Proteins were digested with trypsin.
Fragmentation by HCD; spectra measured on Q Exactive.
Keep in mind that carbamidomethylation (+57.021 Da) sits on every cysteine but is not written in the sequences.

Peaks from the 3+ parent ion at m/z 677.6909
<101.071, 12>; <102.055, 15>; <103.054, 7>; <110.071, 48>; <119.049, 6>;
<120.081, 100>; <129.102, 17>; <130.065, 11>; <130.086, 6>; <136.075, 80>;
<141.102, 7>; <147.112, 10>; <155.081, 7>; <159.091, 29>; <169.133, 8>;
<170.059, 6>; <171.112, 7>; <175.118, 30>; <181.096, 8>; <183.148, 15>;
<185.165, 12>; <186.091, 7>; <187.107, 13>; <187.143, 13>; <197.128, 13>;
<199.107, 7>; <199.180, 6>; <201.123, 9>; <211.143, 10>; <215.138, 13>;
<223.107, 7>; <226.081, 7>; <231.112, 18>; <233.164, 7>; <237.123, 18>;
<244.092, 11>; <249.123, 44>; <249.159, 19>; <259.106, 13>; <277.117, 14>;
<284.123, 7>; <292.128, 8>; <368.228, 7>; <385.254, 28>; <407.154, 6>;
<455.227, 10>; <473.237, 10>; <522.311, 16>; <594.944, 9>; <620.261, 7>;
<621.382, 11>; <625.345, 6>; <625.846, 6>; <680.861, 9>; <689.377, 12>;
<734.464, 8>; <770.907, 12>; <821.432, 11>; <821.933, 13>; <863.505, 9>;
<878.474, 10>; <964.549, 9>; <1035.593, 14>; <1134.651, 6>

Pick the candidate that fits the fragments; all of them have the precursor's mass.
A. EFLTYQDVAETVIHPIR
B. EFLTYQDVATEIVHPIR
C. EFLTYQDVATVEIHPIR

B fits best.

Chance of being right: 0.99
Annotated peaks:
* 101.071 = imm Q
* 102.055 = a_1
* 110.071 = imm H
* 120.081 = imm F
* 136.075 = imm Y
* 171.112 = int VA
* 175.118 = y_1
* 183.148 = int PI-CO
* 187.143 = int LT-CO
* 197.128 = int LT-H2O
* 211.143 = int PI
* 215.138 = int LT
* 244.092 = int QD
* 249.123 = a_2
* 259.106 = b_2-H2O
* 277.117 = b_2
* 292.128 = int YQ
* 368.228 = y_3-NH3
* 385.254 = y_3
* 407.154 = int YQD
* 473.237 = b_4-H2O
* 522.311 = y_4
* 621.382 = y_5
* 625.345 = y_11++
* 625.846 = y_11++ isotope
* 680.861 = y_12-NH3++
* 689.377 = y_12++
* 734.464 = y_6
* 770.907 = y_13++
* 821.432 = y_14++
* 821.933 = y_14++ isotope
* 863.505 = y_7
* 964.549 = y_8
* 1035.593 = y_9
* 1134.651 = y_10